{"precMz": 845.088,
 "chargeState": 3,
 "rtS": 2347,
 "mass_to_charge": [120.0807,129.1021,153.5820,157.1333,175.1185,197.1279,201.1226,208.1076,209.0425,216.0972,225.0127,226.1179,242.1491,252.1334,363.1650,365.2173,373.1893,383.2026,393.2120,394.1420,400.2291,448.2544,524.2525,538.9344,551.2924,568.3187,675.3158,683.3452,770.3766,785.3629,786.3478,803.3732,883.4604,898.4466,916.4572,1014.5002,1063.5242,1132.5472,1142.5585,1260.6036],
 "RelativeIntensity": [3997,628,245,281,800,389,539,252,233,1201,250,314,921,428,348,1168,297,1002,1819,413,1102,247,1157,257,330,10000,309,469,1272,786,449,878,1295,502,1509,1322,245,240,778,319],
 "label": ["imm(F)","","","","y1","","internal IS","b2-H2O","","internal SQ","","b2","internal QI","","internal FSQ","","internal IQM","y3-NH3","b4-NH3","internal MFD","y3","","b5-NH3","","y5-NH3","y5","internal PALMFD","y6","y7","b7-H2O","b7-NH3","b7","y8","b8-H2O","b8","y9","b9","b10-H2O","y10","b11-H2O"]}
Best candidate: QPALMFDIFSQIQMISDPAPQR [firm]
Mods: none
Elemental formula: C113H177N29O33S2
Monoisotopic mass: 2532.2505 Da
Bond coverage: 12 of 21
Protein's organism: Kuenenia stuttgartiensis
Residues whose order the peaks leave open: Q1-P2, A3-D7, S10-I12, P18-A19, P20-Q21

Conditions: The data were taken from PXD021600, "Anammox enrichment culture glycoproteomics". Species in the dataset: Candidatus Kuenenia stuttgartensis and Candidatus Brocadia sapporoensis. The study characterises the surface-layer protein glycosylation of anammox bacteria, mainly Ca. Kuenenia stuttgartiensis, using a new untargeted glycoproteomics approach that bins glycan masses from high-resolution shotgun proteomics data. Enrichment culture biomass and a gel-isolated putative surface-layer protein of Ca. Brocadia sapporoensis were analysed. Recorded for this sample: material: enrichment culture biomass. Digest: trypsin. The peptide ions were fragmented by HCD; the mass spectrometer was Q Exactive.